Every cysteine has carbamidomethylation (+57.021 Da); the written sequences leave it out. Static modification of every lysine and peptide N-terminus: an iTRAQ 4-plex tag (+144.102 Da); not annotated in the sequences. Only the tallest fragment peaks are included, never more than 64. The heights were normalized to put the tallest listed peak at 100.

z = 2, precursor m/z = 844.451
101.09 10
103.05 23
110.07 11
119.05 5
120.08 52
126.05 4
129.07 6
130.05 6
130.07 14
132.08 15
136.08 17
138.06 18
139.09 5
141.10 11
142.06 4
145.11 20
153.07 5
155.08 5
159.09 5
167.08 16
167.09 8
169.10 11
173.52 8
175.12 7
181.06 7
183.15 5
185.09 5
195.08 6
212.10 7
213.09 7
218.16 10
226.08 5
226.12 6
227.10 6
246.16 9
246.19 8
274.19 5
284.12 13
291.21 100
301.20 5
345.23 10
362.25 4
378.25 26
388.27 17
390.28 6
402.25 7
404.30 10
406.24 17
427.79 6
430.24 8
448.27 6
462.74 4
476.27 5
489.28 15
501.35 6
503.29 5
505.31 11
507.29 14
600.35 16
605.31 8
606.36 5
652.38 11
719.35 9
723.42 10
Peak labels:
120.08  Imm-F
145.11  tag ion
218.16  a1
246.16  b1
274.19  y1-NH3
291.21  y1
345.23  b2
406.24  y2
448.27  a3
476.27  b3
505.31  y3
605.31  b4
652.38  y4
719.35  b5
723.42  y5
Candidate peptides:
1. TVMENFVAFVDK	0.99
Modifications: only the fixed ones; Cleavages seen: 10 of 11; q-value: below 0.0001; Species: Bos taurus; Neutral mass: 1686.887 Da; Order not fixed by the main ion series: F6-V7

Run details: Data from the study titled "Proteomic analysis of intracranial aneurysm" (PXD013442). The sample was taken from Homo sapiens. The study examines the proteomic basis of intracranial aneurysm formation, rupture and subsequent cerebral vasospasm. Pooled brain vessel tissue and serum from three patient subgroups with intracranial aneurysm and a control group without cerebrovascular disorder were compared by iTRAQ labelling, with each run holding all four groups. Sample conditions: material: brain vessel tissue; groups in itraq mix: control and three intracranial aneurysm subgroups (pooled). The sample was digested using trypsin. Instrument = LTQ Orbitrap; fragmentation = HCD.